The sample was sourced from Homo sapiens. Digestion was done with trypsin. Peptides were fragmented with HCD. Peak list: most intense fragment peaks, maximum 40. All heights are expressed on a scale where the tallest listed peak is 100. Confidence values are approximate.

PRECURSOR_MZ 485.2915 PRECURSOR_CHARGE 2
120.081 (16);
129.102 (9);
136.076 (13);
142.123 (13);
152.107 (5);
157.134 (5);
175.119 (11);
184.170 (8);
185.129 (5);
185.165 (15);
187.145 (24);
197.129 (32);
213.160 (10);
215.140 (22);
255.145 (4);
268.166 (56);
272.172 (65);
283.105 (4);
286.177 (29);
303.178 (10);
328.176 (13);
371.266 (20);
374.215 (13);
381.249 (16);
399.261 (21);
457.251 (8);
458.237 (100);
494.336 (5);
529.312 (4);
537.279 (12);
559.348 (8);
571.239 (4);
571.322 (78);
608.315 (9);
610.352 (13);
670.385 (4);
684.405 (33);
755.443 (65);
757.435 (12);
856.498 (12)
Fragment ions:
| m/z | ion |
|---|---|
| 175.119 | y1 +R |
| 272.172 | y2 +P |
| 458.237 | y4 +GQ[Deamidated] |
| 571.322 | y5 +L |
| 684.405 | y6 +L |
| 755.443 | y7 +A |
| 856.498 | y8 +T |
| 215.140 | b2 +LT |
| 286.177 | b3 +A |
| 399.261 | b4 +L |
| 255.145 | y2-17 |
| 197.129 | b2-18 |
| 268.166 | b3-18 |
| 381.249 | b4-18 |
| 494.336 | b5-18 |
| 187.145 | a2 |
| 371.266 | a4 |
| 157.134 | int AL-28 |
| 185.129 | int AL |
First choice: LTALLGQ[Deamidated]PR [99%]
Modifications: deamidation on Q7
Mass error: +3.1 ppm
Share of listed intensity explained: 75%
Backbone bonds with an ion: 7 of 8
Order not fixed by the main ion series: G6-Q7